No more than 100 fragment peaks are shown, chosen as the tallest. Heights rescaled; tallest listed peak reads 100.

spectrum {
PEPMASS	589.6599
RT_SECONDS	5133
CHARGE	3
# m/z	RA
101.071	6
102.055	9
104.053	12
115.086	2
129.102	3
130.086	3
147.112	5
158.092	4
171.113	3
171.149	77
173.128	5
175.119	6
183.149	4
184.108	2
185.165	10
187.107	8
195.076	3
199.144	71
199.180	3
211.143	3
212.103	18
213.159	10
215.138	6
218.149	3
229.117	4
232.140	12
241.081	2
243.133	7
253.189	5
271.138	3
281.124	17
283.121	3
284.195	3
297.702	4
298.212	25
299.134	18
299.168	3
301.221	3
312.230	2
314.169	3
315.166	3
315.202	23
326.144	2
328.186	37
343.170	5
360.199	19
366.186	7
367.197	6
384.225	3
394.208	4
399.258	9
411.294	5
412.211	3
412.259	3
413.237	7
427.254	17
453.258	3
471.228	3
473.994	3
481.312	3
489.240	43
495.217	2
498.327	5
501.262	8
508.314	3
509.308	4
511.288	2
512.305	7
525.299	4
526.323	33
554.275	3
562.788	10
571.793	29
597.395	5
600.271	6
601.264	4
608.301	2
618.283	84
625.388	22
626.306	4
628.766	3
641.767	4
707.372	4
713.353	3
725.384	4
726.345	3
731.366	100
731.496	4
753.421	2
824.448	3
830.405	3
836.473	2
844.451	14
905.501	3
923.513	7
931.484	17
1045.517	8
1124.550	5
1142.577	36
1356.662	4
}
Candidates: {"VVVLDVPNSLLEEQGR": "high"}
Molecular formula: C77H131N21O26; Calculated monoisotopic mass: 1765.9574 Da; Mass error: +0.3 ppm; Share of listed intensity explained: 78%; Bonds covered: 14 of 15; Neutral mass: 1765.958 Da; Residues whose order the peaks leave open: none
Interpreted peaks: {"101.07": "Q immonium", "102.06": "E immonium", "158.09": "y1-NH3", "171.15": "a2", "175.12": "y1", "184.11": "int PN-CO", "185.17": "int VL-CO", "199.14": "b2", "212.10": "int PN", "213.16": "int VL", "215.14": "int LE-CO", "229.12": "int LD", "232.14": "y2", "243.13": "int LE", "281.12": "int PNS-H2O", "298.21": "b3", "299.13": "int PNS", "312.23": "int VVL", "315.17": "int NSL", "328.19": "int VLD", "343.17": "y3-NH3", "360.20": "y3", "366.19": "y6 2+", "411.29": "b4", "427.25": "int VVLD", "471.23": "y4-H2O", "489.24": "y4", "498.33": "a5", "508.31": "b5-H2O", "525.30": "int PNSLL", "526.32": "b5", "562.79": "y10-H2O 2+", "571.79": "y10 2+", "597.40": "a6", "600.27": "y5-H2O", "618.28": "y5", "625.39": "b6", "713.35": "y6-H2O", "731.37": "y6", "844.45": "y7", "905.50": "b9-H2O", "923.51": "b9", "931.48": "y8", "1045.52": "y9", "1142.58": "y10", "1356.66": "y12"}

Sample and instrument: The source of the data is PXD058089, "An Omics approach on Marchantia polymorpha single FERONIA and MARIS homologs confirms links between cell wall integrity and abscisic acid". Sample from Marchantia polymorpha. Recorded for this sample: run type: fraction series; material: thallus with rhizoids; pooled conditions: Tak-1, Tak-2, Mpfer-1, Mpmri-1; extract: strong cation exchange fractionation; fraction: SCX fraction 6. The peptides result from digestion with trypsin. Spectra were recorded on Q Exactive Plus using HCD fragmentation.